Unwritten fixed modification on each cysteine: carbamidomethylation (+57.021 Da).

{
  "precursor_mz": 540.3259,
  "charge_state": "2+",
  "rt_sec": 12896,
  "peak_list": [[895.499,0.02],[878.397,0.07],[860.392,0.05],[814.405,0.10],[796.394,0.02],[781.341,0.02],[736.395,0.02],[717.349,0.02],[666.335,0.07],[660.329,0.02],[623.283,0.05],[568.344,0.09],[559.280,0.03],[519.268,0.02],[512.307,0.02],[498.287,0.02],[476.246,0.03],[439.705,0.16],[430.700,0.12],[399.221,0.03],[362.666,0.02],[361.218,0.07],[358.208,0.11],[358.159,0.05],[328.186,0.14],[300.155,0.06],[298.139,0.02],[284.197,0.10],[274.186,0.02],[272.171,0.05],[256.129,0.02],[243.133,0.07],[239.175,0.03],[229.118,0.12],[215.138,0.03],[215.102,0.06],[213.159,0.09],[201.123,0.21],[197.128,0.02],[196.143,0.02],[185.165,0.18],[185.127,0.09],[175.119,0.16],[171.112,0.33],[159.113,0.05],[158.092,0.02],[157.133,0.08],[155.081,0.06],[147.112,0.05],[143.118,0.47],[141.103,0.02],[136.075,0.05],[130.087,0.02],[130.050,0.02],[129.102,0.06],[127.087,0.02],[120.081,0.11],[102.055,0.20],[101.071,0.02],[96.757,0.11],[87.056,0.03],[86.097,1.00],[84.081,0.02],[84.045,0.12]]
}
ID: LALDVPIPNK (90%)
Modifications: none
Formula: C50H86N12O14
Theoretical neutral mass: 1078.6386 Da
Share of listed intensity explained: 32%
Bond coverage: 4 of 9
From protein: N-acetyltransferase domain-containing protein (TRIADDRAFT_62132, B3SCX7)
Protein positions: 232-241
Fragment annotation:
84.081 → imm(K-NH3)
86.097 → imm(L/I)
87.056 → imm(N)
129.102 → y1-H2O
130.087 → y1-NH3
147.112 → y1
157.133 → a2
185.127 → b2
300.155 → int ALD
328.186 → int LDV
358.208 → y3
399.221 → int ALDV
512.307 → b5
568.344 → y5
Likely interfering peptide: AVLVDLEPGTM[Oxidation]DSVR (3+), giving b2 171.112, y1 175.119, y2 274.186, b3 284.197, y3 361.218, y4 476.246, b5 498.287, y5 623.283, y8 878.397

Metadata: The sample was obtained from Trichoplax sp. H2. Experimental condition: material: whole animals. The proteins were cleaved with trypsin. How were the spectra acquired? On Q Exactive, using HCD.